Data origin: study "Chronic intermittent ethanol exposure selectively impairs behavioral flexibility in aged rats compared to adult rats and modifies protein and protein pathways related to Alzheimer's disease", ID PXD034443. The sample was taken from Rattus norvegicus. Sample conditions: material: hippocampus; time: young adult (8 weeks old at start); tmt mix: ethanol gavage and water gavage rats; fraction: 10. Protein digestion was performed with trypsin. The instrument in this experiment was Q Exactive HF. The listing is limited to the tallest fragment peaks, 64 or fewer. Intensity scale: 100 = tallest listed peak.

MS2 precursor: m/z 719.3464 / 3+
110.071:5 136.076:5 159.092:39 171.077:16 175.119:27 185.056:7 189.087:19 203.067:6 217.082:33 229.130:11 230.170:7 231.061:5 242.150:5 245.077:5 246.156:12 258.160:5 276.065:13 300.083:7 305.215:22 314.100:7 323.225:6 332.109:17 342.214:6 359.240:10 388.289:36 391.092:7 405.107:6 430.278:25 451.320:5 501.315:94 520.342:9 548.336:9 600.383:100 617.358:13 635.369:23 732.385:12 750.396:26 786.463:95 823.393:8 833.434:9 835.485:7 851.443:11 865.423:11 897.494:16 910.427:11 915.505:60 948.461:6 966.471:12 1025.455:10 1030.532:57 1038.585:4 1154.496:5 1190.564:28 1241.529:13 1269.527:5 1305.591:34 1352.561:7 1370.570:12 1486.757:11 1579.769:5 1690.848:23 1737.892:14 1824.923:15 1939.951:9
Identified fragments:
mz,ion
175.119,y1 +R
246.156,y2 +A
359.240,y3 +I
430.278,y4 +A
501.315,y5 +A
600.383,y6 +V
786.463,y7 +W
915.505,y8 +E
1030.532,y9 +D
1190.564,y10 +C(cam)
1305.591,y11 +D
1737.892,y12 +K(tmtpro)
1824.923,y13 +S
1939.951,y14 +D
217.082,b2 +TD
332.109,b3 +D
851.443,b5 +SK(tmtpro)
966.471,b6 +D
1241.529,b8 +C(cam)D
1370.570,b9 +E
229.130,y2-NH3
342.214,y3-NH3
897.494,y8-H2O
314.100,b3-H2O
833.434,b5-H2O
948.461,b6-H2O
1352.561,b9-H2O
189.087,a2
185.056,int DS-H2O
203.067,int DS
231.061,int DD
242.150,int VAA
245.077,int DE
276.065,int DC(cam)
391.092,int DC(cam)D
405.107,int C(cam)DE
520.342,int SK(tmtpro)
548.336,int K(tmtpro)D
617.358,int DSK(tmtpro)-H2O
635.369,int DSK(tmtpro)
750.396,int DDSK(tmtpro)
823.393,int K(tmtpro)DC(cam)D
159.092,immonium W
305.215,whole tag
Top hit: TDDSK(tmtpro)DC(cam)DEWVAAIAR [0.99]
Calculated mass: 2155.0176 Da; Explained intensity: 83%; Cleavages seen: 14 of 15; Taxon: Rattus norvegicus; Measured neutral mass: 2155.017 Da; Order not shown by the fragments: T1-D2